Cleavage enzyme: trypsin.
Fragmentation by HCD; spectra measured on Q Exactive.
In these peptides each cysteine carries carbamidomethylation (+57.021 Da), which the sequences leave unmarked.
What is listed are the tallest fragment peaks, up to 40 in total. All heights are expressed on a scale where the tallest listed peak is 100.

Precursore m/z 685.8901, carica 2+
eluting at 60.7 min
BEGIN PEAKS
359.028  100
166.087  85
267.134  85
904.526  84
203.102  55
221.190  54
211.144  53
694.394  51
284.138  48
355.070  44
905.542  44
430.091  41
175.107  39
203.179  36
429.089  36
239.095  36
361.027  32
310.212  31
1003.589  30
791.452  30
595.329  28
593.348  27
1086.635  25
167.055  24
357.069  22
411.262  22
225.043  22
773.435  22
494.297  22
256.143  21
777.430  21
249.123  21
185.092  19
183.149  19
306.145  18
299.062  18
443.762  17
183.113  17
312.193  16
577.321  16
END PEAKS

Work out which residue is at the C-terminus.
Residue: phenylalanine (F).

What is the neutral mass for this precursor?
Evaluating 2 × (m/z − 1.00728) gives 1369.766 Da.

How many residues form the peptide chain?
Number of residues: 12.

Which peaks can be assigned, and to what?
y1 +F at 166.087 | y2 +T at 267.134 | b2 +LP at 211.144 | b3 +V at 310.212 | b5 +PW at 593.348 | b7 +PT at 791.452 | b8 +L at 904.526 | b9 +V at 1003.589 | y2-H2O at 249.123 | b7-H2O at 773.435 | b10-H2O at 1086.635 | a2 at 183.149 | internal PTL at 312.193 | internal PTLV at 411.262 | internal PWPTLV at 694.394

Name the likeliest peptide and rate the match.
LPVPWPTLVTTF
Probability correct: 0.99

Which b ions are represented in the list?
b2, b3, b5, b7, b8 and b9.

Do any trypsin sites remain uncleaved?
Count: 0.